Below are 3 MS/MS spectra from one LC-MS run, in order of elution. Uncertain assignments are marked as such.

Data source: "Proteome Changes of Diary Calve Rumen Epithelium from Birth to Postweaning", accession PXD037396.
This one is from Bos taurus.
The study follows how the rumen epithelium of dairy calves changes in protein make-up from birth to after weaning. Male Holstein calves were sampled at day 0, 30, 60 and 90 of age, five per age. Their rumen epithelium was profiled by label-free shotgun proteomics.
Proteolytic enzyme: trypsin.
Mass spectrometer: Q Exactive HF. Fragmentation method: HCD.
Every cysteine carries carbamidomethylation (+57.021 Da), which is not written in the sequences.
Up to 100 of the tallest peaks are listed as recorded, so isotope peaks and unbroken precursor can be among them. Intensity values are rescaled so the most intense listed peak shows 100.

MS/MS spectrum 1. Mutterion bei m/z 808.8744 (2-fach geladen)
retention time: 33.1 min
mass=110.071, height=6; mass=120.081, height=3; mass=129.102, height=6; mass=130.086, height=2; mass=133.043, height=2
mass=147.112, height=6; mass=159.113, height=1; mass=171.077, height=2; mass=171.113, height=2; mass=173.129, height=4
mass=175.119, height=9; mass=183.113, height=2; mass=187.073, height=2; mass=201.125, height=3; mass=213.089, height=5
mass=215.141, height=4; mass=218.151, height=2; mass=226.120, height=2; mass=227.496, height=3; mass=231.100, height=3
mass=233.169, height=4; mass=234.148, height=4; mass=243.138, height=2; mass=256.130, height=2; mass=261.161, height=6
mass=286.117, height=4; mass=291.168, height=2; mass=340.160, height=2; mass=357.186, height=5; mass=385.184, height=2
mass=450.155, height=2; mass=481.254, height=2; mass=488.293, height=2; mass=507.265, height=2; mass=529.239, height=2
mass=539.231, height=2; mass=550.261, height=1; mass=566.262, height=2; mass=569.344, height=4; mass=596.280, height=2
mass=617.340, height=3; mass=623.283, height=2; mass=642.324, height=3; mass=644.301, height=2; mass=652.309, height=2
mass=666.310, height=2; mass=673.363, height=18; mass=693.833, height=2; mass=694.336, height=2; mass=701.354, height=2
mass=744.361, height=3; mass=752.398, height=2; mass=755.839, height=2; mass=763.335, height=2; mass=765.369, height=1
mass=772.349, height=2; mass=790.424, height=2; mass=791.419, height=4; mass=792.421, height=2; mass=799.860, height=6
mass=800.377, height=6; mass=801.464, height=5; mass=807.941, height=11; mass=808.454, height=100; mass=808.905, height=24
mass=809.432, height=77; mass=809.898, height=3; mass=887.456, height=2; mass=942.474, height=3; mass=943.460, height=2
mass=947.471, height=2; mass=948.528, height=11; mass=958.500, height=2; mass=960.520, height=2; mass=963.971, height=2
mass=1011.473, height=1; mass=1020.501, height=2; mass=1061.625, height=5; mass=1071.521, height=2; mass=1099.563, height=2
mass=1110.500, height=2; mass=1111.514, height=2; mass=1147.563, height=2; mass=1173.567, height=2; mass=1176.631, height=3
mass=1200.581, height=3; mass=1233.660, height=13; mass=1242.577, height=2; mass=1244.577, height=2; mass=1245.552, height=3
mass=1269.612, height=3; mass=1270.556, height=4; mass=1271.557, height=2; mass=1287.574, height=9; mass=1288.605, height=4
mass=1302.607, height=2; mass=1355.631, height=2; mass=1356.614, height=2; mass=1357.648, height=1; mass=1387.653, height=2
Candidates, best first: unknown
Precursor neutral mass: 1615.734 Da

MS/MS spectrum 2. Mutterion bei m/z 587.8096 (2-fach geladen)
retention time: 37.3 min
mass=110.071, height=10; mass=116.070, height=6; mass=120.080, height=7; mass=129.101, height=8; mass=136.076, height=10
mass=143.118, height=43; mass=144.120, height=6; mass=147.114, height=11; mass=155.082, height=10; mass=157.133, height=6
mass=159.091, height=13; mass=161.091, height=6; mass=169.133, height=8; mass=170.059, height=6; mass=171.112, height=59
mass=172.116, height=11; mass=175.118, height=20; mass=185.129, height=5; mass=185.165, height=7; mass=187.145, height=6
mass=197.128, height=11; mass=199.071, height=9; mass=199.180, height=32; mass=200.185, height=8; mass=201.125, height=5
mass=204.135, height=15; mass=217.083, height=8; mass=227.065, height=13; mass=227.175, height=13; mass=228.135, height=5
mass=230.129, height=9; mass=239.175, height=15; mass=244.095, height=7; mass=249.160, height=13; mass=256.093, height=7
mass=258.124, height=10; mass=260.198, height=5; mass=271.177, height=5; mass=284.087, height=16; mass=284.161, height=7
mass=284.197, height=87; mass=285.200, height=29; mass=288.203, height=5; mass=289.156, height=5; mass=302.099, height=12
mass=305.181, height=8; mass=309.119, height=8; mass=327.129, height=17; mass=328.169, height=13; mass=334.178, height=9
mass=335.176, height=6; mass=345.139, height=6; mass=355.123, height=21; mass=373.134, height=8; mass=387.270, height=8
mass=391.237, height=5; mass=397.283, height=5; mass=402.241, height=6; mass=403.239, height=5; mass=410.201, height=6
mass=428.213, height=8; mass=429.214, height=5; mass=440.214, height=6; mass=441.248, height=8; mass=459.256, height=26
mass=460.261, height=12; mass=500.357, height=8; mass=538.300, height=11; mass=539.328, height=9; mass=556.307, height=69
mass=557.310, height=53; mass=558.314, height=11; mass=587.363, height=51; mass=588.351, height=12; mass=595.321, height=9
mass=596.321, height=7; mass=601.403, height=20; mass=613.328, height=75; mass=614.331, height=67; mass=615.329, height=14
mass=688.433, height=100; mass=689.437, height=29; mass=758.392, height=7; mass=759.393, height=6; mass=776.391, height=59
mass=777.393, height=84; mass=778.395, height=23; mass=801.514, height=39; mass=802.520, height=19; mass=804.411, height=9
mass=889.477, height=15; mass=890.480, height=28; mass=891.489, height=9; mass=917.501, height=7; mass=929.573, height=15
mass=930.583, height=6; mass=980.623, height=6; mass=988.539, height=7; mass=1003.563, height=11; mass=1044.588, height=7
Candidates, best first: unidentified
Precursor neutral mass: 1173.605 Da

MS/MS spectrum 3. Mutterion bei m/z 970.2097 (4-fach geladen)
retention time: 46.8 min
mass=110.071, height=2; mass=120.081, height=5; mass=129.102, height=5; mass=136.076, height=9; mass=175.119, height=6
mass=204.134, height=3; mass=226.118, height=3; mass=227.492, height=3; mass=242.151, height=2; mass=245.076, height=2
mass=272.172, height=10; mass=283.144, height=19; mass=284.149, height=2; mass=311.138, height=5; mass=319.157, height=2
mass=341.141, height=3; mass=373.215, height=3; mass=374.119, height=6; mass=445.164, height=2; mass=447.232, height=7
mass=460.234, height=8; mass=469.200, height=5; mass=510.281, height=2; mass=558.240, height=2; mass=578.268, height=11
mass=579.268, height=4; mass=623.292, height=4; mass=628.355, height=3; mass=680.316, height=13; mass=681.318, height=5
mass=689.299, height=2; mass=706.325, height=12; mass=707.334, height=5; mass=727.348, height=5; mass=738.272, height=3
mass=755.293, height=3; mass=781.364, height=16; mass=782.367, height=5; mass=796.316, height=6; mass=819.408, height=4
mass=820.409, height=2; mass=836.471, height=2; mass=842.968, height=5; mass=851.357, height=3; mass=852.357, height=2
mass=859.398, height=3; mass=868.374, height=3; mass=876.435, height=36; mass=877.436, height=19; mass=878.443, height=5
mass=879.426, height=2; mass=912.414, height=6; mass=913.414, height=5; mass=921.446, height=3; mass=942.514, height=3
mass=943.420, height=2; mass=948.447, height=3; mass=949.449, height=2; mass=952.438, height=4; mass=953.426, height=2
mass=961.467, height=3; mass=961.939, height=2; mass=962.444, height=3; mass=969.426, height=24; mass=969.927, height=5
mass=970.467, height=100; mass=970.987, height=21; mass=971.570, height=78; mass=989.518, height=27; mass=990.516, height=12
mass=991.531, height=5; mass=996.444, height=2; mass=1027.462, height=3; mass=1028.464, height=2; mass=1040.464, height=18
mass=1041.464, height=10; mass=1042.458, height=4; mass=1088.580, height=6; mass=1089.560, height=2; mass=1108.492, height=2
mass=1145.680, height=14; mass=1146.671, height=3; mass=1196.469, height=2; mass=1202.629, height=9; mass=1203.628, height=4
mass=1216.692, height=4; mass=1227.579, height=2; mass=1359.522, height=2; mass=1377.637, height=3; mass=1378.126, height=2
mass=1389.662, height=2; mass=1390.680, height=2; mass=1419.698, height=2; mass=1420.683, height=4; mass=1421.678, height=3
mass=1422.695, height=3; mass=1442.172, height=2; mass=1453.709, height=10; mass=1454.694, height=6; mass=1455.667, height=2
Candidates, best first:
* YFSDNQLQEGKNVIGLQMGTNRGASQAGMTGYGMPR at M+1: 0.80
* YFSDNQLQEGKNVIGLQMGTN(+0.98)RGASQAGMTGYGMPR: 0.05
Protein match: Transgelin-2 (TAGLN2, Q5E9F5)
Precursor neutral mass: 3876.810 Da (M+1 peak)
What each peak is (best match): 120.081 (imm. F), 136.076 (imm. Y), 175.119 (y_1), 272.172 (y_2), 283.144 (a_2), 284.149 (a_2 iso1), 311.138 (b_2), 445.164 (SDNQ internal), 460.234 (y_4), 623.292 (y_5), 680.316 (y_6), 681.318 (y_6 iso1), 738.272 (b_6-17), 755.293 (b_6), 781.364 (y_7), 782.367 (y_7 iso1), 851.357 (b_7-17), 852.357 (b_7-17 iso1), 868.374 (b_7), 912.414 (y_8), 913.414 (y_8 iso1), 996.444 (b_8), 1027.462 (y_20-17^2), 1040.464 (y_10), 1041.464 (y_10 iso1), 1454.694 (b_27^2)